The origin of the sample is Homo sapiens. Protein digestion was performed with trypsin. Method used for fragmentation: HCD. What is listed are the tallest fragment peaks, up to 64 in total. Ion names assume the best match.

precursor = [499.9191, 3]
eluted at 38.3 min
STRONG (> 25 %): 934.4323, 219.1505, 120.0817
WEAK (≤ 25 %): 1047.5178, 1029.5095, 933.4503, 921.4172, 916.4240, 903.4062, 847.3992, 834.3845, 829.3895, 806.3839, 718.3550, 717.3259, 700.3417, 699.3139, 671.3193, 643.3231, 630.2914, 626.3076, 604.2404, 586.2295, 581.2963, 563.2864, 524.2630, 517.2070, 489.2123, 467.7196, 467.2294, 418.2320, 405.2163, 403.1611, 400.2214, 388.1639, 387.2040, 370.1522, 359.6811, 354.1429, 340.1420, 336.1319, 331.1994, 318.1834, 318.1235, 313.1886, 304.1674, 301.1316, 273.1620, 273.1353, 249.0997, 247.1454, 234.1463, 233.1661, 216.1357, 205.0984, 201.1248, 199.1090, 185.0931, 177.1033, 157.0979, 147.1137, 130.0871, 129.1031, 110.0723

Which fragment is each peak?
immonium H 110.0723
immonium F 120.0817
y1-H2O 129.1031
y1-NH3 130.0871
y1 147.1137
y3-H2O²⁺ 157.0979
int GF-CO 177.1033
int SP 185.0931
int IS 201.1248
int GF 205.0984
y2-H2O 216.1357
a2 219.1505
y2 234.1463
b2 247.1454
int HY-CO 273.1353
int HY 301.1316
b3 304.1674
y3-H2O 313.1886
int GFI 318.1834
y3 331.1994
int SQ[Deamidated]H-H2O 336.1319
int SQ[Deamidated]H 354.1429
y6²⁺ 359.6811
int HYS-H2O 370.1522
int HYS 388.1639
y4-H2O 400.2214
int GFIS 405.2163
y4 418.2320
int ISQ[Deamidated]H 467.2294
y8²⁺ 467.7196
int SQ[Deamidated]HY 517.2070
y9²⁺ 524.2630
y5-H2O 563.2864
y5 581.2963
y11²⁺ 626.3076
y6-H2O 700.3417
y6 718.3550
y7-H2O 829.3895
y7 847.3992
y8-H2O 916.4240
y8 934.4323
y9-H2O 1029.5095
y9 1047.5178

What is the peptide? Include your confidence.
FVGFISQ[Deamidated]HYSPSK 99%

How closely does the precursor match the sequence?
Expected m/z 499.9173; deviation +3.7 ppm.